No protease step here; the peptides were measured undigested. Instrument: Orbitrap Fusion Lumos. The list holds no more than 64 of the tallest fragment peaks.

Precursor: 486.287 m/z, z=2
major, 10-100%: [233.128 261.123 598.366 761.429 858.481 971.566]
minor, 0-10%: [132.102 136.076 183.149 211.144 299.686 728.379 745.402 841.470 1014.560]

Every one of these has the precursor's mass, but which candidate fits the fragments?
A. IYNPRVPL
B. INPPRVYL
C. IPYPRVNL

Answer: C
The b and y ions that match come to 2 for A, 2 for B and 6 for C.

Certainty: firm
Peak identities: 858.481 = y7; 598.366 = y5; 761.429 = y6; 233.128 = int PY-CO; 971.566 = prec; 261.123 = int PY; 211.144 = b2; 183.149 = a2; 136.076 = Y immonium; 299.686 = y5++; 132.102 = y1